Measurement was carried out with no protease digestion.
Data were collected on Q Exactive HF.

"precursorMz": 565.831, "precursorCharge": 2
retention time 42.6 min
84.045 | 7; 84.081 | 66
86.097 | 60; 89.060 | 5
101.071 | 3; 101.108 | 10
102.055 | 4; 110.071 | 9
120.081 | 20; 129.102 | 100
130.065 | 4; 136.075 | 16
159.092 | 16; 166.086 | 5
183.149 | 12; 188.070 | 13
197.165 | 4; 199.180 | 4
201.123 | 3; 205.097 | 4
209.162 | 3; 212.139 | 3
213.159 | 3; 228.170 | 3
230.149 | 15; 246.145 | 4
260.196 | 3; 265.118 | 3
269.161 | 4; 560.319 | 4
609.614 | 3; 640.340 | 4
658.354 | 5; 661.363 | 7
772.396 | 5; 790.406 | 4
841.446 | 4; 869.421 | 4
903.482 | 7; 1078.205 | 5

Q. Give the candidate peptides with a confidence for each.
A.
1. KVLETKWNL (99%)

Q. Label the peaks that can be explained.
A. y2 = 246.145 | y4 = 560.319 | y5 = 661.363 | y6 = 790.406 | y7 = 903.482 | b2 = 228.170 | y6-H2O = 772.396 | a1 = 101.108 | E-H2O immonium = 84.045 | K-NH3 immonium = 84.081 | L/I immonium = 86.097 | E immonium = 102.055 | W immonium = 159.092

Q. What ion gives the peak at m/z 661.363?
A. What appears at m/z 661.363 is y5, namely the last 5 residues (TKWNL), charge 1+.

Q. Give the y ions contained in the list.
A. y2, y4, y5, y6 and y7.

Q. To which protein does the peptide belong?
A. Keratin, type II cytoskeletal 3 (KRT3, P12035), residues 224 to 232; it is shared, with other genes numbering 1.

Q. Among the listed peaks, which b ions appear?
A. b2.